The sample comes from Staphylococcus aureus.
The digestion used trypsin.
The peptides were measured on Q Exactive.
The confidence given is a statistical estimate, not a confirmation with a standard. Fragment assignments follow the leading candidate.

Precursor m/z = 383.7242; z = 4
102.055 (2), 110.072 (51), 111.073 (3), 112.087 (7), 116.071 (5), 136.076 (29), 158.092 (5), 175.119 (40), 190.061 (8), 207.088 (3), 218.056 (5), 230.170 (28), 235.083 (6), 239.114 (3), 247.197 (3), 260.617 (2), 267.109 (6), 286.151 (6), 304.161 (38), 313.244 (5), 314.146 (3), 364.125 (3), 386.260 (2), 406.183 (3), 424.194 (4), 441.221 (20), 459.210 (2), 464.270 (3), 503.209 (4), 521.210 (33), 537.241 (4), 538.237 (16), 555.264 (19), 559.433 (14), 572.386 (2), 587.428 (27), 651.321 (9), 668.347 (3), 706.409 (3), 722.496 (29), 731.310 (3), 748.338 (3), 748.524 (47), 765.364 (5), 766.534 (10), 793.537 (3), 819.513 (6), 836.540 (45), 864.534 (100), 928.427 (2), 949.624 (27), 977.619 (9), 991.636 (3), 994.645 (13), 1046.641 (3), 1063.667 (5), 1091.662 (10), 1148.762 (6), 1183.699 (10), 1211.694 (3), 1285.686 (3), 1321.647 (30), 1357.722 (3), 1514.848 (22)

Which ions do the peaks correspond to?
| m/z | ion |
|---|---|
| 175.119 | y1 +R |
| 304.161 | y2 +E |
| 441.221 | y3 +H |
| 555.264 | y4 +N |
| 668.347 | y5 +L |
| 587.428 | b1 +[+229.1629]-K[+229.1629] |
| 864.534 | b3 +YN |
| 977.619 | b4 +L |
| 1091.662 | b5 +N |
| 158.092 | y1-NH3 |
| 286.151 | y2-H2O |
| 424.194 | y3-NH3 |
| 538.237 | y4-NH3 |
| 651.321 | y5-NH3 |
| 765.364 | y6-NH3 |
| 928.427 | y7-NH3 |
| 1211.694 | b6-NH3 |
| 559.433 | a1 |
| 722.496 | a2 |
| 836.540 | a3 |
| 949.624 | a4 |
| 1063.667 | a5 |
| 239.114 | internal HE-CO |
| 267.109 | internal HE |
| 102.055 | Imm-E |
| 110.072 | Imm-H |
| 112.087 | Imm-R-NH3 |
| 136.076 | Imm-Y |
| 230.170 | whole tag |
| 111.073 | Imm-H 13C |

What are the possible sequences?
{"[+229.1629]-K[+229.1629]YNLNHER": "very high"}

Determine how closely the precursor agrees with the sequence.
Taking 383.7241 as the calculated m/z, the error equals +0.3 ppm.

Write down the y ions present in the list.
y1, y2, y3, y4 and y5.

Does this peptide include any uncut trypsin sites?
Cleavage did not occur after K1; the total is 1.

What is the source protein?
Phosphate acyltransferase (plsX, P65738), residues 42 to 49.